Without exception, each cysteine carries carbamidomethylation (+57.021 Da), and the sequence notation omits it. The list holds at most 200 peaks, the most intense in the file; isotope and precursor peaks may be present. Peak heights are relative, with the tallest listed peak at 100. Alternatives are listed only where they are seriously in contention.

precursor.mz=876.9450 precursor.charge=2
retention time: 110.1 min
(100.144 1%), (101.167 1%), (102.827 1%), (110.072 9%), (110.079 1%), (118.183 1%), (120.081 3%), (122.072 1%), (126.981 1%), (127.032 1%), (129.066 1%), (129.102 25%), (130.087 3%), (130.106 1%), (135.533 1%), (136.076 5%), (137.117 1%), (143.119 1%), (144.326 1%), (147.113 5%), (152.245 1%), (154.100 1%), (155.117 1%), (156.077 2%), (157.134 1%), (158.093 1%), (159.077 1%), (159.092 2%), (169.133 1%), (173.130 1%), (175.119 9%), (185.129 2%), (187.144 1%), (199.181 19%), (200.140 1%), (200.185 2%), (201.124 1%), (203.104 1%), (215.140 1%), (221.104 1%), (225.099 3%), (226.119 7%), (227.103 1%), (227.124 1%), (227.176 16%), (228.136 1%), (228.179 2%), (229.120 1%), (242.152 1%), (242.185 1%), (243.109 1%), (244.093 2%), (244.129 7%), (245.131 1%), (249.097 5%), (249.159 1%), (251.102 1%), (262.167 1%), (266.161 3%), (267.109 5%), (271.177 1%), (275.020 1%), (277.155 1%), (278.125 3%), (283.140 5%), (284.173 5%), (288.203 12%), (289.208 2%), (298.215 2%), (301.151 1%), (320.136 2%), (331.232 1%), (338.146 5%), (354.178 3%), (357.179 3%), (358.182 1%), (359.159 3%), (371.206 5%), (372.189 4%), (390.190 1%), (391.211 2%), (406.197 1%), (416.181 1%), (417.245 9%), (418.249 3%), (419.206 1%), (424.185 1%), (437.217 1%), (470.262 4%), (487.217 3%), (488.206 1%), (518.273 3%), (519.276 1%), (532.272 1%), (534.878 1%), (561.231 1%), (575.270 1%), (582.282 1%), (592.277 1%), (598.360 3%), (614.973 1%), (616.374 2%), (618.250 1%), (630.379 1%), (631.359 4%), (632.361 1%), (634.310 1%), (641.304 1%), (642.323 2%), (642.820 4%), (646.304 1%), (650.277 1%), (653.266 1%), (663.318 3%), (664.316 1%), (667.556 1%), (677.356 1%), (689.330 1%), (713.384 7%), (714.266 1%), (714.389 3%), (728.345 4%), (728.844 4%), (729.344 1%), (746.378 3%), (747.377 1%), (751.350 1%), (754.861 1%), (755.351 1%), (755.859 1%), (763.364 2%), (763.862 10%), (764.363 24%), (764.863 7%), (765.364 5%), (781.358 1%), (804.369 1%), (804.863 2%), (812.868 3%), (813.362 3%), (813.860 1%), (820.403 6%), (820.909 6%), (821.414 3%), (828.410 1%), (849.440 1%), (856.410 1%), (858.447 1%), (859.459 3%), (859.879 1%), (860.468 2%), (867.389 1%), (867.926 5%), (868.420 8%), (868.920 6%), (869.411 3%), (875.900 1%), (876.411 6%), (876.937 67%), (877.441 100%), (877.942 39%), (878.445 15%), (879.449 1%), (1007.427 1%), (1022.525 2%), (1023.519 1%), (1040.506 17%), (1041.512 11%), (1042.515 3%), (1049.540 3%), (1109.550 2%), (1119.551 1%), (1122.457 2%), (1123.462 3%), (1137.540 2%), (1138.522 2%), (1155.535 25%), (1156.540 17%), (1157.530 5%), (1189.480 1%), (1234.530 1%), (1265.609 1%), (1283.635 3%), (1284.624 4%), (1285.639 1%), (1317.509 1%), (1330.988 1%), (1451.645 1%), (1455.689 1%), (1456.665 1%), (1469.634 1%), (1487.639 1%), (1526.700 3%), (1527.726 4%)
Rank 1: ILAGDKN(+0.98)YITMDELR [0.99]
Elemental formula: C76H125N19O26S
Calculated mass: 1751.8764 Da
Mass error: -0.5 ppm
Intensity explained: 38%
Backbone bonds with an ion: 12 of 14
Protein's organism: Homo sapiens
Order not shown by the fragments: G4-D5, Y8-I9
Peak identities:
ion	m/z
y9	1155.535
y6	764.363
a2	199.181
y8	1040.506
y9 isotope	1156.540
b2	227.176
y2	288.203
y8 isotope	1041.512
y13++	763.862
y3	417.245
y1	175.119
internal DK	244.129
b7	713.384
y14++ isotope	820.909
y14++	820.403
y6 isotope	765.364
imm. Y	136.076
internal AGDK	372.189
y12++	728.345
b5	470.262
y12++ isotope	728.844
y10	1283.635
y14++ 2nd isotope	821.414
internal DKN(+0.98)	359.159
b6	598.360
internal LAGD	357.179
y8 2nd isotope	1042.515
y13	1526.700
b7 isotope	714.389
y5	663.318
y3 isotope	418.249
b2 isotope	228.179
y2 isotope	289.208
y9-NH3	1138.522
internal LA	185.129
y9-H2O	1137.540
internal AGD	244.093
y10++	642.323
a2 isotope	200.185
b3	298.215
internal LAG	242.152
y13-NH3++	755.351
internal IT	215.140
y4	532.272
internal GDK	301.151
internal GDKN(+0.98)	416.181
internal YI	277.155
y12++ 2nd isotope	729.344
y13-H2O++	754.861
y12	1455.689
y1-NH3	158.093
y2-NH3	271.177
internal YI-CO	249.159
internal IT-CO	187.144
y10-H2O	1265.609
internal DK isotope	245.131
b8-H2O	858.447
internal LA-CO	157.134
y5 isotope	664.316
internal LAGD isotope	358.182
internal AG	129.066
y13-NH3++ isotope	755.859

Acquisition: The specimen is from Homo sapiens. Sample details: material: prostate tissue, FFPE radical prostatectomy; method: Super-SILAC spike-in standard, Q Exactive; extract: whole cell protein extract, FASP digest, SAX fractionation. Protease for the digest: trypsin. Peptides were fragmented with HCD.